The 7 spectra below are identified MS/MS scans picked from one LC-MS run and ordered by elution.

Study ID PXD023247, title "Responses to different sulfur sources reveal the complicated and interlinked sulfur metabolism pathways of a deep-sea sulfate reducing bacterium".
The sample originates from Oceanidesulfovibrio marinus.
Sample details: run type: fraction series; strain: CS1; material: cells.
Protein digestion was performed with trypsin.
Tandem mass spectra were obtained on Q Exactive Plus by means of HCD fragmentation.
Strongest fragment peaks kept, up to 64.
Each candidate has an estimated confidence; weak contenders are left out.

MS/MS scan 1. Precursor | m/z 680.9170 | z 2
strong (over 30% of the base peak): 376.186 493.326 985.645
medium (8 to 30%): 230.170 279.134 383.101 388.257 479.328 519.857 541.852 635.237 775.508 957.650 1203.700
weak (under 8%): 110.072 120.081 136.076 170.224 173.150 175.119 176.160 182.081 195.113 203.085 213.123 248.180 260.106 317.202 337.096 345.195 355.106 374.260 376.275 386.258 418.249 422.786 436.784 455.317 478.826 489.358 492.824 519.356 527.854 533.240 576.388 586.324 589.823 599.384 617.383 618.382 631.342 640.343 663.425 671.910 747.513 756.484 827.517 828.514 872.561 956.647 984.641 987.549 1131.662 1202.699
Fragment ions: y1 182.08; y2 279.13; y3 376.19; y5 586.32; b1 317.20; b2 418.25; b3 775.51; b4 872.56; b4²⁺ 436.78; b5 985.65; b5²⁺ 493.33; b6²⁺ 541.85; a3 747.51; a5 957.65; parent-H2O²⁺ 671.91; int. PP 195.11; int. K(tmt)P 455.32; immonium Y 136.08; tag ion 230.17
Candidates:
- (tmt)-STK(tmt)PLPPY (confident, 99%)

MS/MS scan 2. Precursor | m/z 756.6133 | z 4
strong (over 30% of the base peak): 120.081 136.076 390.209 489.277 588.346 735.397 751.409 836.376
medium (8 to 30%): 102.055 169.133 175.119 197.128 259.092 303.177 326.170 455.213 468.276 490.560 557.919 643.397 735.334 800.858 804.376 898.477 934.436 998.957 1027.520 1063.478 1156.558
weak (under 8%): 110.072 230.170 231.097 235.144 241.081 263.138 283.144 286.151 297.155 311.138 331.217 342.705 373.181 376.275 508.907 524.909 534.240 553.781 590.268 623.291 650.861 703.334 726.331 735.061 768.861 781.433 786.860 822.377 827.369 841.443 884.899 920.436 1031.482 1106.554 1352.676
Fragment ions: y1 175.12; y2 303.18; y3 390.21; y4 489.28; y5 588.35; y6 751.41; y7 898.48; y8 1027.52; y9 1156.56; y11 1352.68; b1 331.22; b2 468.28; b5 841.44; b8 1106.55; b8²⁺ 553.78; b11²⁺ 735.33; b11³⁺ 490.56; b12²⁺ 800.86; b12³⁺ 534.24; b13²⁺ 836.38; b13³⁺ 557.92; b14²⁺ 884.90; b14³⁺ 590.27; b15²⁺ 934.44; b15³⁺ 623.29; b16²⁺ 998.96; b17²⁺ 1063.48; y2-NH3 286.15; y3-NH3 373.18; b11-H2O²⁺ 726.33; b13-H2O²⁺ 827.37; int. PV-CO 169.13; int. PV 197.13; int. EE-CO 231.10; int. YV-CO 235.14; int. EE-H2O 241.08; int. EE 259.09; int. YV 263.14; int. FY-CO 283.14; int. FY 311.14; int. PVE 326.17; int. PVEE 455.21; immonium E 102.06; immonium H 110.07; immonium F 120.08; immonium Y 136.08; tag ion 230.17
Candidates:
- (tmt)-THPFEAGHTM(ox)DMAPVEEFYVVSQR (fairly confident, 95%)

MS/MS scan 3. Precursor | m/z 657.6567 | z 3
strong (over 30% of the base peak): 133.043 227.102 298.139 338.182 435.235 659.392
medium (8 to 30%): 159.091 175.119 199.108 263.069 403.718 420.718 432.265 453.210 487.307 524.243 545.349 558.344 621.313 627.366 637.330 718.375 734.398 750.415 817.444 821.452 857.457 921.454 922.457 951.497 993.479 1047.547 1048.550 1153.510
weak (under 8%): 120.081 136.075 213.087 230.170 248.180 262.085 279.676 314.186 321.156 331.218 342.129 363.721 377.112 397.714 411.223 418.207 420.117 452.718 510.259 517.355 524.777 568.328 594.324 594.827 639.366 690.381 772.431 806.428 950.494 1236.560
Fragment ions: y1 175.12; y2 338.18; y3 435.24; y4 621.31; y5 734.40; y8 993.48; y9 1153.51; b3 487.31; b4 558.34; b5 718.38; b6 817.44; b10 1236.56; y2-NH3 321.16; y3-NH3 418.21; a5 690.38; int. C(cam)GSD 420.12; immonium C(cam) 133.04; immonium Y 136.08; immonium W 159.09; tag ion 230.17
Candidates:
- (tmt)-VSAAC(cam)VC(cam)GSDLWPYR via the M+1 peak (confident, 99%)

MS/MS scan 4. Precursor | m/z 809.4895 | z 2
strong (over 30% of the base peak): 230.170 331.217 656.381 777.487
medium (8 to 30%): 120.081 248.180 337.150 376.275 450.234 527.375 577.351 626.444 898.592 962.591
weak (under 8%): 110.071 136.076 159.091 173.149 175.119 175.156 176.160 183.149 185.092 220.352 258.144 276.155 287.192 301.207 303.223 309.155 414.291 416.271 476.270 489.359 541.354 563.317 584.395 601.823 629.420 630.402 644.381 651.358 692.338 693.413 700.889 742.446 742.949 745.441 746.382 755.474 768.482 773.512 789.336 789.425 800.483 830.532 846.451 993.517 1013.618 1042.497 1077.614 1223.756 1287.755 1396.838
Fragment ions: y1 376.28; y2 489.36; y4 693.41; y7 962.59; y8 1077.61; y10 1287.76; y10²⁺ 644.38; b1 331.22; b3 541.35; b4 656.38; y4-CH4SO 629.42; y7-CH4SO 898.59; y8-CH4SO 1013.62; y10-CH4SO 1223.76; a1 303.22; parent-CH4SO²⁺ 777.49; parent-H2O²⁺ 800.48; tag ion 230.17
Candidates:
- (tmt)-TPLN(deam)GVIGM(ox)LK(tmt) (confident, 99%)

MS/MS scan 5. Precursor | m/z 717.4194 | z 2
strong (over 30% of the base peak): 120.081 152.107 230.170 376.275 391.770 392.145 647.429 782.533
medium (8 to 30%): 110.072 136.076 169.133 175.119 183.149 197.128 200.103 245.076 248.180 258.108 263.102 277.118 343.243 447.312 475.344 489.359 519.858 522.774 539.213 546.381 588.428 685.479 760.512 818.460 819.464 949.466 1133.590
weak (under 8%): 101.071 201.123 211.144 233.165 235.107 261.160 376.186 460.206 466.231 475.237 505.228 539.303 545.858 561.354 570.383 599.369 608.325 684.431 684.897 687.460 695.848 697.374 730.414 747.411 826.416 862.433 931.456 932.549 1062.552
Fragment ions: y1 376.28; y2 489.36; y3 588.43; y4 685.48; y5 782.53; y5²⁺ 391.77; b2 263.10; b3 392.15; b4 539.21; a2 235.11; int. PV-CO 169.13; int. LP-CO 183.15; int. PV 197.13; int. LP 211.14; int. FL-CO 233.17; int. DE 245.08; int. FL 261.16; int. EF 277.12; int. DEFL 505.23; immonium F 120.08; tag ion 230.17
Candidates:
- FDEFLPPVIK(tmt) (confident, 99%)

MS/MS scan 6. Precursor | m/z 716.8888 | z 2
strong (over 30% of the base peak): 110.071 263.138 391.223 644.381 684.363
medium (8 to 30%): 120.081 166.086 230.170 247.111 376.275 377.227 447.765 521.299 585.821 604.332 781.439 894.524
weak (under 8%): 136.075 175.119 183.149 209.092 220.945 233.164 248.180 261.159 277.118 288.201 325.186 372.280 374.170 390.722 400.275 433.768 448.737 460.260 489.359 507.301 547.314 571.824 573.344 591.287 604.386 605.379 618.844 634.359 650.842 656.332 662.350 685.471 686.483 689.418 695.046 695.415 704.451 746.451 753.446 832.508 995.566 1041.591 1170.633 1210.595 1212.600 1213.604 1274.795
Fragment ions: y1 166.09; y2 263.14; b2 460.26; b3 573.34; b4 644.38; b5 781.44; b5²⁺ 391.22; b6 894.52; b6²⁺ 447.77; b7 1041.59; b7²⁺ 521.30; b8 1170.63; b8²⁺ 585.82; y3-H2O 374.17; a5 753.45; int. IF-CO 233.16; int. IF 261.16; int. FE 277.12; immonium H 110.07; immonium F 120.08; tag ion 230.17
Candidates:
- (tmt)-ETLAHIFEPF (confident, 99%)

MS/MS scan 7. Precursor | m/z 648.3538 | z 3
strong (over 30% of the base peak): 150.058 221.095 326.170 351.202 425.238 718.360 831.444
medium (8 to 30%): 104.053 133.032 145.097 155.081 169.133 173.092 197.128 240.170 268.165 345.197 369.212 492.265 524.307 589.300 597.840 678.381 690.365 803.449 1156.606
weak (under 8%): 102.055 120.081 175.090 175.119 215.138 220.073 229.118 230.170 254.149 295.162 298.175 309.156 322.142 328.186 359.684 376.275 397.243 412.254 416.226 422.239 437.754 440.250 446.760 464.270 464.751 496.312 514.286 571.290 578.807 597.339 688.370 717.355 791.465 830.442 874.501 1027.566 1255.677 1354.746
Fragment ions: y1 150.06; y2 221.10; y3 322.14; y6 589.30; y7 688.37; b1 345.20; b2 492.27; b4 718.36; b5 831.44; b7 1027.57; b8 1156.61; b9 1255.68; b10 1354.75; y6-H2O 571.29; a2 464.27; a4 690.37; a5 803.45; int. TA-CO 145.10; int. PG 155.08; int. PV-CO 169.13; int. TA 173.09; int. PV 197.13; int. IT 215.14; int. VE 229.12; int. VPG 254.15; int. PGI 268.17; int. PVE 326.17; int. VEV 328.19; int. PGIT 369.21; int. PVEV 425.24; int. PGITA 440.25; int. PVEVV 524.31; immonium E 102.06; immonium M 104.05; immonium F 120.08; tag ion 230.17
Candidates:
- (tmt)-DFPEIPVEVVPGITAM (confident, 99%)